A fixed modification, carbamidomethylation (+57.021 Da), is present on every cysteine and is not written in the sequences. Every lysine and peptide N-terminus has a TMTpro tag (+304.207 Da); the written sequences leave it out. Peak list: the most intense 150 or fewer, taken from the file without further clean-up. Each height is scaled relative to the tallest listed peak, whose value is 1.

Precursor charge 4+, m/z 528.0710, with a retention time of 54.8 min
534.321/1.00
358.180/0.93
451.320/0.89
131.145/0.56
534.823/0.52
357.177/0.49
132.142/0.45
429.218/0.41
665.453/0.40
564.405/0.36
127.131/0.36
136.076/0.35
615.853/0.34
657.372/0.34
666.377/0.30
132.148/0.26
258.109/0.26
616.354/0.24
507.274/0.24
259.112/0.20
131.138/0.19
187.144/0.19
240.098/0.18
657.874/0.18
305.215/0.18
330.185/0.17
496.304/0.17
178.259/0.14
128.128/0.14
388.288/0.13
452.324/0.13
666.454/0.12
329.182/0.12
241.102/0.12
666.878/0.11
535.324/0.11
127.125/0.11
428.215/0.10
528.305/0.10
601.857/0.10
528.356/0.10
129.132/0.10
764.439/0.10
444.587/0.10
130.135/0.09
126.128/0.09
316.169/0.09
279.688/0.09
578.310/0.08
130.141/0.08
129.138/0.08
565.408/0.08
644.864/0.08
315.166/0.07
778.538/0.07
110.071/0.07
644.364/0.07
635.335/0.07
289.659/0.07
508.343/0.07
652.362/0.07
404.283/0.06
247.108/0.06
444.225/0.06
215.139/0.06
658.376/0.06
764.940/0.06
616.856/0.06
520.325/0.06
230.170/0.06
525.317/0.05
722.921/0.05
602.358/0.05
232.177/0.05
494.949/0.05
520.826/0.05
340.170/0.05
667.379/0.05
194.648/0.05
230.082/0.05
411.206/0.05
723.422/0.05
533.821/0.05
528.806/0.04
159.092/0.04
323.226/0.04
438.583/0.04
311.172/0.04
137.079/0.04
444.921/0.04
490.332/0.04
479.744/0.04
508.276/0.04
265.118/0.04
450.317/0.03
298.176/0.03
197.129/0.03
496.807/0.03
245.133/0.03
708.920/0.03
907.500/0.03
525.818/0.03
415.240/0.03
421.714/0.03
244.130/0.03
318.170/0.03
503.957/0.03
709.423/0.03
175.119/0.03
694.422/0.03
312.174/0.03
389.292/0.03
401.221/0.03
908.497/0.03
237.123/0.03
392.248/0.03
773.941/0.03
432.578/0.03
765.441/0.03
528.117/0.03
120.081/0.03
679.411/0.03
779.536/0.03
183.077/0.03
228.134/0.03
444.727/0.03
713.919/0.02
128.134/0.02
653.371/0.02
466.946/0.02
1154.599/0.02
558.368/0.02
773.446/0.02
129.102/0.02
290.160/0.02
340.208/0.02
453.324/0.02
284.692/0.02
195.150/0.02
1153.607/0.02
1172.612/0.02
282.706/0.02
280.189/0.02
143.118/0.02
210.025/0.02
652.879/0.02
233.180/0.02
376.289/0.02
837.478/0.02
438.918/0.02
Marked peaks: tag reporter at 126.128; tag reporter at 127.125; tag reporter at 127.131; tag reporter at 128.128; tag reporter at 128.134; tag reporter at 129.132; tag reporter at 129.138; tag reporter at 130.135; tag reporter at 130.141; tag reporter at 131.138; tag reporter at 131.145; tag reporter at 132.142; tag reporter at 132.148; immonium Y at 136.076; immonium Y M+1 at 137.079; internal TI-CO at 187.144; internal TI-H2O at 197.129; internal TI at 215.139; internal YT-CO at 237.123; internal YT-H2O at 247.108; internal YT at 265.118; y2++ at 282.706; tag ion at 305.215; b1 at 392.248; y1 at 451.320; y1 M+1 at 452.324; y1 M+2 at 453.324; internal GK at 490.332; b2 at 507.274; b2 M+1 at 508.276; b5-H2O++ at 525.317; b5-H2O++ M+1 at 525.818; b5++ at 534.321; b5++ M+1 at 534.823; b5++ M+2 at 535.324; y2 at 564.405; y2 M+1 at 565.408; b3 at 578.310; b6++ at 615.853; b6++ M+1 at 616.354; b6++ M+2 at 616.856; b4 at 635.335; b7-H2O++ at 657.372; b7-H2O++ M+1 at 657.874; b7-H2O++ M+2 at 658.376; y3 at 665.453; b7++ at 666.377; y3 M+1 at 666.454; b7++ M+1 at 666.878; b7++ M+2 at 667.379; b8-H2O++ at 713.919; b8++ at 722.921; b8++ M+1 at 723.422; b9-H2O++ at 764.439; b9-H2O++ M+1 at 764.940; b9-H2O++ M+2 at 765.441; b9++ at 773.446; b9++ M+1 at 773.941; y4 at 778.538; y4 M+1 at 779.536
Matches:
  SDAGKYTITLK: high, 90%
Modifications: only the fixed ones
Matched intensity: 60%
Bond coverage: 10 of 10
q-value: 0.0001
Protein's organism: Mus musculus
Measured neutral mass: 2108.255 Da

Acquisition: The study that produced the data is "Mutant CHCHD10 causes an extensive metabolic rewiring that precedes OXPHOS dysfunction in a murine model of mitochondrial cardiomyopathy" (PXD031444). Taxonomy: Mus musculus. Proteins were cut into peptides with trypsin. Precursors were fragmented using HCD; instrument: Orbitrap Fusion Lumos.